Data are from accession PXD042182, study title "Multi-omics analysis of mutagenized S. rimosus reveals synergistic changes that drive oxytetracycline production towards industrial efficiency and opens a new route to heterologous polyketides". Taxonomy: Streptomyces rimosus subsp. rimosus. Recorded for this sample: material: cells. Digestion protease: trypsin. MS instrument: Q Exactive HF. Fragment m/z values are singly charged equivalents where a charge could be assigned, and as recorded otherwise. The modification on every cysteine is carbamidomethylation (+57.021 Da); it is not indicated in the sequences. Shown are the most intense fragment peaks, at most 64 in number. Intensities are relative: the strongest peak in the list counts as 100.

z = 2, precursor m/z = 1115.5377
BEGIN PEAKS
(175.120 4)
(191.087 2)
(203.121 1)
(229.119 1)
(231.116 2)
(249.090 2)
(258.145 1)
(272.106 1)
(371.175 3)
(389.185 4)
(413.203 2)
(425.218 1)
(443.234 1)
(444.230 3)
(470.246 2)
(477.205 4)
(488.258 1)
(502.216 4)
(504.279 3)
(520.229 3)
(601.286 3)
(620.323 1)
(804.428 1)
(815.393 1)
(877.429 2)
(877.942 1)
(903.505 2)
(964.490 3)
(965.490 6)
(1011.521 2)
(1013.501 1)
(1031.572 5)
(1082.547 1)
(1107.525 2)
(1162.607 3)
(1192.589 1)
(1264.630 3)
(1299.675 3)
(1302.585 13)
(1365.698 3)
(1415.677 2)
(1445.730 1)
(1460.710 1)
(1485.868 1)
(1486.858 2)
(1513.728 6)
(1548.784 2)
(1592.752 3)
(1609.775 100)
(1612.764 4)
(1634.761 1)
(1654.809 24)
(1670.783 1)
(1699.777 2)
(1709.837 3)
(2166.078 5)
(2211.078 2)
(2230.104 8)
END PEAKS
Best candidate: M(+15.99)TIDVPEEHMGAVTQLMGVR - 0.90
Calculated monoisotopic mass: 2229.0592 Da; Bonds covered: 9 of 19; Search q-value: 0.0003; Organism: Streptomyces rimosus; Neutral mass: 2229.061 Da; Residues whose order the peaks leave open: M1-T2, I3-D4, P6-E8, G11-A12, T14-V19
Fragment matches: [(175.120, "y1"), (804.428, "y7"), (903.505, "y8"), (1031.572, "y10"), (1162.607, "y11"), (1299.675, "y12"), (1654.809, "y15"), (877.429, "y16^2+"), (249.090, "b2"), (477.205, "b4"), (413.203, "b4-CH4SO")]